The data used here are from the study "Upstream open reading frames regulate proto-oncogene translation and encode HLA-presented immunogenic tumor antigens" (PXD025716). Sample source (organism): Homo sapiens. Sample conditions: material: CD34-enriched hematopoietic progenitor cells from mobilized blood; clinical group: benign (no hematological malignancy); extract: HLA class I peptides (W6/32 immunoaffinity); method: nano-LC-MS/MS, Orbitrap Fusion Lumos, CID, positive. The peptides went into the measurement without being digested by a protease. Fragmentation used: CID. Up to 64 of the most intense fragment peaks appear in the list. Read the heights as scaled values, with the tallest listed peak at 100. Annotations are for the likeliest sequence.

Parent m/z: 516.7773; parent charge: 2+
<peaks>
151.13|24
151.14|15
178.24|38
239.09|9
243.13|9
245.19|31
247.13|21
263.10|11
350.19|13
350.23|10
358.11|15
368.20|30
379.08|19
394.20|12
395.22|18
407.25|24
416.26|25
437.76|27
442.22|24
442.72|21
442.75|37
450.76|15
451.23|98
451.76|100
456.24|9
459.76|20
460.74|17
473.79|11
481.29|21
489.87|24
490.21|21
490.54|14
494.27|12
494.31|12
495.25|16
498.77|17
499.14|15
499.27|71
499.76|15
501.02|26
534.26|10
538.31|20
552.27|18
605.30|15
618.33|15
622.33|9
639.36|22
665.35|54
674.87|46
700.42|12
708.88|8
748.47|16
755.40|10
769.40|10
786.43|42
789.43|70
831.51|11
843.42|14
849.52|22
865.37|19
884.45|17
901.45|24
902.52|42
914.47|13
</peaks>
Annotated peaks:
ion	m/z
y2	247.13
b3-H2O	350.19
b3	368.20
y3	394.20
b8-H2O++	442.22
b8-NH3++	442.72
y8-H2O++	450.76
b8++	451.23
y8++	459.76
b4	481.29
y4	495.25
y5-H2O	534.26
b5	538.31
y5	552.27
b6-NH3	622.33
b6	639.36
y6	665.35
b7-NH3	769.40
b7	786.43
b8	901.45
Proposed sequence: NPRIGTFDL (secure)
PTMs: none | Elemental formula: C46H73N13O14 | Theoretical neutral mass: 1031.5400 Da | Intensity explained: 33% | Backbone bonds with an ion: 7 of 8 | Protein: Delta(14)-sterol reductase LBR (LBR, Q14739) | Location: 375-383 | Organism: Homo sapiens | Observed mass: 1031.540 Da
Looks chimeric with: SPTYRALLL, 2+, precursor 517.31. Ions: y2 245.19, b5 605.30, y6 748.47, b7 789.43, y7 849.52